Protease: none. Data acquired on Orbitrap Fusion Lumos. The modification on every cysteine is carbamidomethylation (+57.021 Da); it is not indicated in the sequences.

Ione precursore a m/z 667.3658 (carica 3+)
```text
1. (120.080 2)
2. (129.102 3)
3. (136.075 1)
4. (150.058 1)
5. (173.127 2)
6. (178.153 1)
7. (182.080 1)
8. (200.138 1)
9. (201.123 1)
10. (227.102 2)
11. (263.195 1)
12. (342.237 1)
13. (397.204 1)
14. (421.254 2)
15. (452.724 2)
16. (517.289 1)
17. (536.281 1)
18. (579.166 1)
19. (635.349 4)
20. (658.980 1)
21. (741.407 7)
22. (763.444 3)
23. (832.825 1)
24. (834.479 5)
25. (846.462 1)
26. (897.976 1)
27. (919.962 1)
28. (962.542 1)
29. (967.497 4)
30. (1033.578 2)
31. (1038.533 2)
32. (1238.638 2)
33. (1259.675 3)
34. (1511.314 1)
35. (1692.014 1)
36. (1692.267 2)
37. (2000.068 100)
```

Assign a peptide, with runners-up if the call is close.
[Acetyl]-AMLRVQPEAQAKVDVFR [high]

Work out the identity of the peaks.
prec 2000.068
b6 741.407
y7 834.479
y5 635.349
b8 967.497
y6 763.444
y11 1259.675
b9 1038.533
y9 1033.578
y3 421.254
imm F 120.080
y8 962.542
y4 536.281
y9(2+) 517.289